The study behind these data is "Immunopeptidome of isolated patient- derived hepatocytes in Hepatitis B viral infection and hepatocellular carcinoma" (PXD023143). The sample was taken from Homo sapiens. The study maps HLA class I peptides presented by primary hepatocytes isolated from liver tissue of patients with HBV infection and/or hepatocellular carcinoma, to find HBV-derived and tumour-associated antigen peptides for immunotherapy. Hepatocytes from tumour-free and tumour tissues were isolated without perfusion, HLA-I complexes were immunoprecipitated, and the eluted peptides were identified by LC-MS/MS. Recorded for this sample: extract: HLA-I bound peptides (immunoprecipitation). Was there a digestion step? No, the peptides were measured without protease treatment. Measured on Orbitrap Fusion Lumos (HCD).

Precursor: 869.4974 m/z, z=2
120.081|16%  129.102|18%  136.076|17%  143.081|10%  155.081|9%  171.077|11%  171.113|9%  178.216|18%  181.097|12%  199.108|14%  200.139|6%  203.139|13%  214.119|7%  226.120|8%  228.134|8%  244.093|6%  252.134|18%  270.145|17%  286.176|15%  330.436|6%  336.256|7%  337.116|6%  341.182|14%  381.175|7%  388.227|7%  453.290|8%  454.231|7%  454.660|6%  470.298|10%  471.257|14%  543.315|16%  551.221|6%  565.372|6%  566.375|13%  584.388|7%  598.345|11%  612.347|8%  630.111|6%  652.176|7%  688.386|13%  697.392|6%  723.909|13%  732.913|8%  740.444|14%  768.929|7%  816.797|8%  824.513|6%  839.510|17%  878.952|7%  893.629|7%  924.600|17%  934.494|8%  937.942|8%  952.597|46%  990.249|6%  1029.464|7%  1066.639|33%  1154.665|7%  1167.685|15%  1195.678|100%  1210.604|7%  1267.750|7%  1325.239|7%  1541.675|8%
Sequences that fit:
1. SGLNVLRVINEPTAAAL (high, 99%)
PTMs: none
Formula: C76H132N22O24
Calculated mass: 1736.9785 Da
Explained intensity: 61%
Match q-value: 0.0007
Protein match: Stress-70 protein, mitochondrial (HSPA9, P38646)
Protein's organism: Homo sapiens
Observed mass: 1736.980 Da
Residues the ladder does not order: S1-V5, P12-T13, A16-L17
Interpreted peaks: int(AA) = 143.081, int(GL) = 171.113, int(PT-H2O) = 181.097, int(PT) = 199.108, int(LN-CO) = 200.139, y2 = 203.139, int(NV) = 214.119, int(LN) = 228.134, int(NE) = 244.093, int(PTA-H2O) = 252.134, int(PTA) = 270.145, int(PTAA) = 341.182, b5-NH3 = 454.231, b5 = 471.257, y6 = 543.315, b11^2 = 598.345, b13-H2O^2 = 688.386, b13^2 = 697.392, b14-H2O^2 = 723.909, b14^2 = 732.913, b7 = 740.444, b8 = 839.510, a9 = 924.600, b9 = 952.597, b10 = 1066.639, y11 = 1154.665, a11 = 1167.685, b11 = 1195.678, y12 = 1267.750